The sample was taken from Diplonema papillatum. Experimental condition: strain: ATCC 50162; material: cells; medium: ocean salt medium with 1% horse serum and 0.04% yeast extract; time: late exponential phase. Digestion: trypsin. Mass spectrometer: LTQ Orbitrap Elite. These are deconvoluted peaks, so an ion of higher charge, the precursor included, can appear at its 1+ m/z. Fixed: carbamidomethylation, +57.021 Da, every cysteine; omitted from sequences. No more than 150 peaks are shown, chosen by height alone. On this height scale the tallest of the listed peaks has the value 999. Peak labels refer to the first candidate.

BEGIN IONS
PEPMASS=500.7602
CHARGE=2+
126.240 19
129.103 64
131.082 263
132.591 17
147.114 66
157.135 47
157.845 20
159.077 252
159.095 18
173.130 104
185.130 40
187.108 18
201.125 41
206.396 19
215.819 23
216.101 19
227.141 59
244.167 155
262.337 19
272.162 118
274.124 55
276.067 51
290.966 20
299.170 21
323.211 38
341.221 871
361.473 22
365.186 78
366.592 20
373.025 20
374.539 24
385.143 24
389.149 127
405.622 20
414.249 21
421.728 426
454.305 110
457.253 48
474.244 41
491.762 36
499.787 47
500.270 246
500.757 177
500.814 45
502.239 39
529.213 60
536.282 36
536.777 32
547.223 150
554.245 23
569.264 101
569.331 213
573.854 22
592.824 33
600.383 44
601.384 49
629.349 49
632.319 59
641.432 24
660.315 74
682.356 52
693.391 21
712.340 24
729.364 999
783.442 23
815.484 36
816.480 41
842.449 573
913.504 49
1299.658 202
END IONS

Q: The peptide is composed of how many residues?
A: Number of residues: 9.

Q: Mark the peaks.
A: 147.11 y1, 244.17 y2, 341.22 y3, 454.31 y4, 569.33 y5, 729.36 y6, 365.19 y6(2+), 842.45 y7, 421.73 y7(2+), 159.08 b2, 272.16 b3, 547.22 b5, 129.10 y1-H2O, 227.14 y2-NH3, 323.21 y3-H2O, 712.34 y6-NH3, 529.21 b5-H2O, 131.08 a2, 491.76 precursor-H2O(2+), 157.14 internal AI-CO, 185.13 internal AI, 274.12 internal IC, 276.07 internal CD, 389.15 internal ICD, 502.24 internal ICDI

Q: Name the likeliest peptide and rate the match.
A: {"SAICDIPPK": "99%"}

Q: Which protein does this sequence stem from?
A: Tubulin beta chain (Btub, D9YM19), residues 344 to 352.

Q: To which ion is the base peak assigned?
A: Peak m/z 729.364 -> y6: the last 6 residues (CDIPPK), charge 1+.

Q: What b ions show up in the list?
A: b2, b3 and b5.